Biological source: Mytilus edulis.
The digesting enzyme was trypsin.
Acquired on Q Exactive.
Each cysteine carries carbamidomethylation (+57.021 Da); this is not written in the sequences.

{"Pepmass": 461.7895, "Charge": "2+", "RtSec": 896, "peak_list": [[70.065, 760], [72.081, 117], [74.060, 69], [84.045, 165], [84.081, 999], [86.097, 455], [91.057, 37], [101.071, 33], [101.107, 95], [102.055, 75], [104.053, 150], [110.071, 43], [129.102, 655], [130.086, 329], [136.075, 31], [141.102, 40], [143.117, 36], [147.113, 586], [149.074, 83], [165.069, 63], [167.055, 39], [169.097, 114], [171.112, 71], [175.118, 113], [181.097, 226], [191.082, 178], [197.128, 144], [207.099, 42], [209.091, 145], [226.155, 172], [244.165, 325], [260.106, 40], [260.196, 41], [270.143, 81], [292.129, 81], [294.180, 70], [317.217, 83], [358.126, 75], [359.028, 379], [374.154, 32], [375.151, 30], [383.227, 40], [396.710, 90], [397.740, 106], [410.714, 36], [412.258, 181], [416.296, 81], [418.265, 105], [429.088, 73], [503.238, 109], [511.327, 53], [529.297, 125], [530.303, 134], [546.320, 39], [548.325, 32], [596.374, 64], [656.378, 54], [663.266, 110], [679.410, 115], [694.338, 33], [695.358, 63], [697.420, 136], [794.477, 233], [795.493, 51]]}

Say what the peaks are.
84.081 = imm K-NH3, 70.065 = imm P, 129.102 = y1-H2O, 147.113 = y1, 86.097 = imm L/I, 130.086 = y1-NH3, 244.165 = y2, 794.477 = y8, 412.258 = y4, 226.155 = b2, 697.420 = y7, 679.410 = b7, 397.740 = y8++, 101.107 = a1, 270.143 = int PTA, 74.060 = imm T, 596.374 = y6, 511.327 = b5, 383.227 = int PTAL

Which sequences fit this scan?
#1 KPTALPAPK, probability 0.99

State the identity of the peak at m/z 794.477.
m/z 794.477 represents y8, namely the last 8 residues (PTALPAPK), charge 1+.

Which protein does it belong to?
MOB kinase activator 3B (MEDL_39589, A0A8S3TBP0), residues 114 to 122.